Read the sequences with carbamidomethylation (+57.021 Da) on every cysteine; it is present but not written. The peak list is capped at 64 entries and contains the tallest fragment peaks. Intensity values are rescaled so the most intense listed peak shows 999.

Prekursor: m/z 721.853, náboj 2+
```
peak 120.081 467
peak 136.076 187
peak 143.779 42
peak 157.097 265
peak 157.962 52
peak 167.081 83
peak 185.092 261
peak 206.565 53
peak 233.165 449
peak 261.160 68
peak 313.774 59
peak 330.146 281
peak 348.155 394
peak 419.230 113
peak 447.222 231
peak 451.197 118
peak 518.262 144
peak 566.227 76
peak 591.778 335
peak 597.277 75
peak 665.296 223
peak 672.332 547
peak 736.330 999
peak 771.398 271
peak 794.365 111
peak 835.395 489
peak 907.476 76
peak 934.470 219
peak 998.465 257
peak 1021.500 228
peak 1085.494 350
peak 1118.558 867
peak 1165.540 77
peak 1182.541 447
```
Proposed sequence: FLPSYVAVDEM(ox)R (99%)
Modifications: oxidation on M11
Chemical formula: C65H99N15O20S
Monoisotopic mass: 1441.6912 Da
Matched intensity: 83%
Backbone bonds with an ion: 8 of 11
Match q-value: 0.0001
From protein: N(4)-(beta-N-acetylglucosaminyl)-L-asparaginase (LOC113507282, A0A7E5WZS0)
Residues the ladder does not order: F1-L2, E10-R12
Explained peaks: 451.197 = y(3), 566.227 = y(4), 665.296 = y(5), 736.330 = y(6), 835.395 = y(7), 998.465 = y(8), 1085.494 = y(9), 1182.541 = y(10), 591.778 = y(10)^2, 261.160 = b(2), 672.332 = y(6)-CH4SO, 771.398 = y(7)-CH4SO, 934.470 = y(8)-CH4SO, 1021.500 = y(9)-CH4SO, 233.165 = a(2), 157.097 = int(PS-CO), 167.081 = int(PS-H2O), 185.092 = int(PS), 330.146 = int(PSY-H2O), 348.155 = int(PSY), 447.222 = int(PSYV), 518.262 = int(PSYVA), 120.081 = imm F, 136.076 = imm Y

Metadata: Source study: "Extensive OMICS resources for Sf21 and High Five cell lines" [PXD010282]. The study covers Spodoptera frugiperda and Trichoplusia ni. Enzyme used for proteolysis: trypsin. These are deconvoluted peaks, so an ion of higher charge, the precursor included, can appear at its 1+ m/z.